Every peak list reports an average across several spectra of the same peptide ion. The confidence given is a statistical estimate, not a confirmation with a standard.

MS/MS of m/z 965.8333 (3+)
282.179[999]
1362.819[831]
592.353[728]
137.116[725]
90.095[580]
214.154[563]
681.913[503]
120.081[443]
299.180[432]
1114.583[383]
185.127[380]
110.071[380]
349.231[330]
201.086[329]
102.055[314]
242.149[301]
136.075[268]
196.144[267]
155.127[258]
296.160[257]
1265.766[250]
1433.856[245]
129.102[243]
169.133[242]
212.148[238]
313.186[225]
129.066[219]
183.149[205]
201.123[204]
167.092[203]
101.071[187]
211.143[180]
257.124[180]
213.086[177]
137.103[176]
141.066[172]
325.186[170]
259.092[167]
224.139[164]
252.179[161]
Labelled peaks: y1 = 155.127, y2 = 212.148, y3 = 299.180, y6 = 592.353, y12 = 1265.766, y13 = 1362.819, y13^2+ = 681.913, y14 = 1433.856, b2 = 242.149, b3 = 313.186, y1-H2O = 137.116, b2-H2O = 224.139, b3-NH3 = 296.160, a1 = 101.071, a2 = 214.154, internal-LA = 185.127, internal-AE = 201.086, internal-EE = 259.092, imm E = 102.055, imm F = 120.081
Shortlist: {"QLAEDNFGETEEVAPPTLR[Label:13C(6)15N(4)]PVPPVSGK[Label:13C(6)15N(2)]": "90%"}
Chemical formula: C115[13C]12H201N27[15N]6O43; Calculated mass: 2894.4781 Da; Taxon: Escherichia coli; Order not shown by the fragments: Q1-L2, E4-V13, P16-V21, P22-V24

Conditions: In terms of species, the sample is from Escherichia coli. Fragmentation: HCD.